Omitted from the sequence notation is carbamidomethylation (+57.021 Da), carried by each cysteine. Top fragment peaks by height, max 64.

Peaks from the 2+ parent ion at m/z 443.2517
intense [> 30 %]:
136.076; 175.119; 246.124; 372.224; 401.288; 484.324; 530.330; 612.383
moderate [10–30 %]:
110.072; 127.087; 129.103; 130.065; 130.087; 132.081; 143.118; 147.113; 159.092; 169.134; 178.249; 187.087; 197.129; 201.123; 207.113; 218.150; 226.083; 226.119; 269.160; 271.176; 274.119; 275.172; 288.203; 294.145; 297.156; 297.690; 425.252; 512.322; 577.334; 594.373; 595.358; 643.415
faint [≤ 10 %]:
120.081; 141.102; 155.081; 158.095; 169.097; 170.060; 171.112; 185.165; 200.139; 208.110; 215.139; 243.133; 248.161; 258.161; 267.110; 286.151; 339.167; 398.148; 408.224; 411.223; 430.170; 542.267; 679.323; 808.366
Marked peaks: 484.324: y4, 246.124: a2, 175.119: y1, 612.383: y5, 288.203: y2, 159.092: immonium W, 274.119: b2, 595.358: y5-NH3, 271.176: y2-NH3, 158.095: y1-NH3
Interpretation: SWQPVLR (fairly high)
Molecular formula: C41H64N12O10
Theoretical neutral mass: 884.4868 Da
Matched intensity: 34%
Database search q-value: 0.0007
Likely also present: VWAYEHMYTK, 3+, precursor 443.21. Ions: 147.113: y1, 248.161: y2, 411.223: y3, 542.267: y4, 679.323: y5, 808.366: y6

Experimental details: The specimen is from Moorella thermoacetica ATCC 39073. Conditions of this sample: strain: ATCC 39073. Enzyme: trypsin. These are HCD spectra acquired on Orbitrap Fusion Lumos.